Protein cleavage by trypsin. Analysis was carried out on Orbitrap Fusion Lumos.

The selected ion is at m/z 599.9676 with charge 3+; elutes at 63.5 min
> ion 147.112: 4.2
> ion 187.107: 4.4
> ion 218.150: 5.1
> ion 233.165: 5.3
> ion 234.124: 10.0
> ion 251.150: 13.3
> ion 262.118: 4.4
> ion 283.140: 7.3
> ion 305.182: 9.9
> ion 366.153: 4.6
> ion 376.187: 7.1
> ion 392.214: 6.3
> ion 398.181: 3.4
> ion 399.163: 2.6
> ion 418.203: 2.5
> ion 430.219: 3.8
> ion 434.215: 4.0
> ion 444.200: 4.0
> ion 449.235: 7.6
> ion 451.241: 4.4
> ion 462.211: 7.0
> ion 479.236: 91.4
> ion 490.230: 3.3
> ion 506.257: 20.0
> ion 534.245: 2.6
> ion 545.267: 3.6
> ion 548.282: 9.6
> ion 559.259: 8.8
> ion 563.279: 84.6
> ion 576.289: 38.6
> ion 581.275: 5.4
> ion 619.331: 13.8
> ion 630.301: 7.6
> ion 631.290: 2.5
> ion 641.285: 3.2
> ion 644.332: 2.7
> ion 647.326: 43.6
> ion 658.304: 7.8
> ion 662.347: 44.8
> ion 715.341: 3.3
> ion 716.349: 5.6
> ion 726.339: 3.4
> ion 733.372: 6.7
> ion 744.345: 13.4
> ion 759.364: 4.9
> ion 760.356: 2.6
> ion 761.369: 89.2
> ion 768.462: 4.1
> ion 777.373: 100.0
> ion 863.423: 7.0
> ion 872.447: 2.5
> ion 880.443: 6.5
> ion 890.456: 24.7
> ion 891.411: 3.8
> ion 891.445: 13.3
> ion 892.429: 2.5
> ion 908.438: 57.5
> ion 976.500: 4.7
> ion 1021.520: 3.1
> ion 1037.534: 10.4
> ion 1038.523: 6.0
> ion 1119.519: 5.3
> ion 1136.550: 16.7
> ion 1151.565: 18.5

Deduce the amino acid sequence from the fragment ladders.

In neutral form, the 3+ precursor at m/z 599.9676 has a mass of 1796.881 Da.

The y series is read from the C-terminus and starts from water plus a proton (19.018):
y1 147.112: +128.094 = K
y2 218.150: +71.038 = A
y3 305.182: +87.032 = S
y4 392.214: +87.032 = S
y5 449.235: +57.021 = G
y6 506.257: +57.022 = G
y7 563.279: +57.022 = G
y8 662.347: +99.068 = V
y9 777.373: +115.026 = D
y10 890.456: +113.083 = L/I
y11 1037.534: +147.078 = F
y12 1151.565: +114.031 = N
Intact peptide (MH+) less the final y ion: 646.32 = an unread stretch

Reading from the N-terminal end, the b series starts at a proton (1.007):
b2 251.150: +250.143 = perhaps H + L/I (order unknown)
b 479.236: +228.086 = perhaps M + P, or N + N (order unknown)
b 576.289: +97.053 = P
b 647.326: +71.037 = A
b 761.369: +114.043 = N
b 908.438: +147.069 = F
b 1021.520: +113.082 = L/I
b 1136.550: +115.030 = D

Reading, N- to C-terminus: [gap 250.143][gap 228.086]PANFLDVGGGSSAK (unresolved stretches are given as masses). Read L as L or I.

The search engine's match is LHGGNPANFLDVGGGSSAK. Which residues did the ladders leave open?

The gap of 250.143 is LH, calculated 250.143.
The gap of 228.086 is GGN, calculated 228.086.
Peptide mass: 1796.881 Da (calculated).

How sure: almost certain, 99%
Peak labels:
777.37 y9
479.24 b5
761.37 b8
563.28 y7
908.44 b9
662.35 y8
647.33 b7
576.29 b6
890.46 y10
506.26 y6
1151.57 y12
1136.55 b11
619.33 a7
744.35 b8-17
251.15 b2
1037.53 y11
234.12 internal-NF-28
305.18 y3
559.26 b6-17
630.30 b7-17
449.24 y5
283.14 internal-NPA
376.19 internal-FLD
462.21 b5-17
733.37 a8
880.44 a9
392.21 y4
1119.52 b11-17
218.15 y2
759.36 y9-18
366.15 internal-HGGN
451.24 a5
262.12 internal-NF
147.11 y1
891.41 b9-17
545.27 y7-18
490.23 internal-NFLD
1021.52 b10
644.33 y8-18
872.45 y10-18